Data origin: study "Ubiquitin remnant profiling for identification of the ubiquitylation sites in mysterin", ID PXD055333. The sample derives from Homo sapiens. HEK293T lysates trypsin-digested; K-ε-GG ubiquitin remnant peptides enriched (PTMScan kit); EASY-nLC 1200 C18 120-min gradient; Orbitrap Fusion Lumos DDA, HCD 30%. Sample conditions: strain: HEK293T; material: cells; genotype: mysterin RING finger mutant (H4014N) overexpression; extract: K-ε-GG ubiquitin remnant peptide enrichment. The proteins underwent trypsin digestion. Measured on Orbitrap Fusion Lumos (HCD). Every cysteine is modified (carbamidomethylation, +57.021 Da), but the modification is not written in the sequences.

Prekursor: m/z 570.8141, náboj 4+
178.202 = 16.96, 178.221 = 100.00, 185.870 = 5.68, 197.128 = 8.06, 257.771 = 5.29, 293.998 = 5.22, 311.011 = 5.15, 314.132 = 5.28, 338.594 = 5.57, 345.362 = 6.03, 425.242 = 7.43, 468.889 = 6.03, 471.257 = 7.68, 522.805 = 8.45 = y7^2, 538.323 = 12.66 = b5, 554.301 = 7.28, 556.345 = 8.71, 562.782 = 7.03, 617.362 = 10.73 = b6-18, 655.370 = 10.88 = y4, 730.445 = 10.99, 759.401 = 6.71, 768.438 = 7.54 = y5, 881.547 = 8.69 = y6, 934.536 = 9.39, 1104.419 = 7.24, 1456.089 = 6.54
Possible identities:
1. LPVIDPESGNTLYILTHK[+114.0429]R [0.90]
Mods: a diglycine remnant of ubiquitin on K18 | Formula: C102H166N28O31 | Monoisotopic mass: 2279.2274 Da | Precursor mass error: -0.0 ppm | Bond coverage: 5 of 18